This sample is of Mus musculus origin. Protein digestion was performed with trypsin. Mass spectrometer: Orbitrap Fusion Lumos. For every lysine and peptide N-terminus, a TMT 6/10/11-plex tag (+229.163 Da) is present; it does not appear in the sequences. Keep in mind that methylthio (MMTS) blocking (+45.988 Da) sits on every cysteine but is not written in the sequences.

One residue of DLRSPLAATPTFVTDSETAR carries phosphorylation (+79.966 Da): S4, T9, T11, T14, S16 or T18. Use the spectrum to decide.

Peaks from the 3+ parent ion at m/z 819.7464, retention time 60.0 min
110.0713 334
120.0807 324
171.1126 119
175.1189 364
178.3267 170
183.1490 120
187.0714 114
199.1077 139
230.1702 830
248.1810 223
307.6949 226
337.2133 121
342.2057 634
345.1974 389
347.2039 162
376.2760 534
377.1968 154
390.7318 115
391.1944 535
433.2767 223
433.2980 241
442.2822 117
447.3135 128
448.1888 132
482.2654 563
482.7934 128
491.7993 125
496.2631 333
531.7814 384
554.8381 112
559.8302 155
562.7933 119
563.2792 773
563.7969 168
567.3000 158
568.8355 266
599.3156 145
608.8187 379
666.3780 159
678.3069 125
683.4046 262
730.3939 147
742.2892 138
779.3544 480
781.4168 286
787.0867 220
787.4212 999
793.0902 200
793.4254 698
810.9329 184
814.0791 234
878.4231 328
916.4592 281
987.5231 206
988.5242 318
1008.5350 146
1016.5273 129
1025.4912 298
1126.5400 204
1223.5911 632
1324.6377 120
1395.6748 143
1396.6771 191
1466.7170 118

So it is S4: DLRS[Phospho]PLAATPTFVTDSETAR. Compatible with b(4) 2+ at 391.1944, b(6) 2+ at 496.2631 and b(7) 2+ at 531.7814: S4. Not compatible: T9. Evidence: b(4) 2+ at 391.1944, b(7) 2+ at 531.7814 and y(11) at 1223.5911. Fits S4. Does not fit T11. Modification at S4 explains b(4) 2+ at 391.1944, y(7) at 779.3544 and y(11) at 1223.5911; modification at T14 does not.

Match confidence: 99%
Peak identities: 120.0807 [F immonium], 171.1126 [int TP-CO], 175.1189 [y(1)], 199.1077 [int TP], 230.1702 [cleaved tag], 307.6949 [b(3) 2+], 342.2057 [b(4)-H3PO4 2+], 345.1974 [b(1)], 347.2039 [y(3)], 390.7318 [b(5)-H3PO4 2+], 391.1944 [b(4) 2+], 482.7934 [b(7)-H3PO4 2+], 496.2631 [b(6) 2+], 531.7814 [b(7) 2+], 563.2792 [y(5)], 567.3000 [b(8) 2+], 568.8355 [b(9)-H3PO4 2+], 608.8187 [b(9)-H2O 2+], 678.3069 [y(6)], 683.4046 [b(4)-H3PO4], 779.3544 [y(7)], 787.0867 [prec-H3PO4 3+], 1025.4912 [y(9)], 1126.5400 [y(10)], 1223.5911 [y(11)], 1324.6377 [y(12)], 1395.6748 [y(13)], 1396.6771 [y(13) iso1], 1466.7170 [y(14)]